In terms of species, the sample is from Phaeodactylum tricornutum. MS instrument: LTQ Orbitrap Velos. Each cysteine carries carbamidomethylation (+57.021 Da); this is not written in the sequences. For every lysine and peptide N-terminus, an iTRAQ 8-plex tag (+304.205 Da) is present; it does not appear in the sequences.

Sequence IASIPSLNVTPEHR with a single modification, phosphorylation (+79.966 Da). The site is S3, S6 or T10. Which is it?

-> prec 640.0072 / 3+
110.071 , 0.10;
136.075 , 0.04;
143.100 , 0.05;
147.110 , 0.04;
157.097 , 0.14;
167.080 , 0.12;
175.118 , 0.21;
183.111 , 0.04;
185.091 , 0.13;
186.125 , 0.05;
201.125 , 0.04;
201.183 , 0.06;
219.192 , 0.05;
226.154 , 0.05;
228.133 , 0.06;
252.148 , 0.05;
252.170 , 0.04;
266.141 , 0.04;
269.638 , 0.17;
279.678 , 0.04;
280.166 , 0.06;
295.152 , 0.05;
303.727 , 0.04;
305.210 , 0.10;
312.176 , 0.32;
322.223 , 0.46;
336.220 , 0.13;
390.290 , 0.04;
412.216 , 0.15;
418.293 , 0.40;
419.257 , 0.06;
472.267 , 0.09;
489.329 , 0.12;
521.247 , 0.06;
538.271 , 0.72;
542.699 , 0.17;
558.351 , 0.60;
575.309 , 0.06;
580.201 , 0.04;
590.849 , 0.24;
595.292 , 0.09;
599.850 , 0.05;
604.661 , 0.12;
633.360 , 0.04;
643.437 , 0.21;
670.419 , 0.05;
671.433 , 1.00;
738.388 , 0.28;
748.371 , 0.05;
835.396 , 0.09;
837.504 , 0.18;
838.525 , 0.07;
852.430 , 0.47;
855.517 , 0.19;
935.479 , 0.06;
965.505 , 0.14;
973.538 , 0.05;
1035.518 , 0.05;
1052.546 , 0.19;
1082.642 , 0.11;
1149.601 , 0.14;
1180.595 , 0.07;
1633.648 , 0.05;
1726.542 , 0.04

The site is S3, and the peptide is written IAS(+79.97)IPSLNVTPEHR. S3 fits y10^2+ at 575.309, y9 at 1052.546 and y10 at 1149.601; the alternative, S6, fails to. The modification must be on S3, not on T10, to fit y6 at 738.388, y7 at 852.430 and y9 at 1052.546.

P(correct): 99%
Fragment ions: 175.118 is y1 | 312.176 is y2 | 538.271 is y4 | 269.638 is y4^2+ | 738.388 is y6 | 852.430 is y7 | 965.505 is y8 | 1052.546 is y9 | 1149.601 is y10 | 575.309 is y10^2+ | 418.293 is b1 | 489.329 is b2 | 295.152 is y2-17 | 521.247 is y4-17 | 835.396 is y7-17 | 1035.518 is y9-17 | 558.351 is b3-98 | 671.433 is b4-98 | 855.517 is b6-98 | 935.479 is b6-18 | 1082.642 is b8-98 | 157.097 is internal-PS-28 | 167.080 is internal-PS-18 | 183.111 is internal-SL-18 | 185.091 is internal-PS | 201.125 is internal-SL | 228.133 is internal-LN | 412.216 is internal-PSLN | 110.071 is Imm-H | 305.210 is whole tag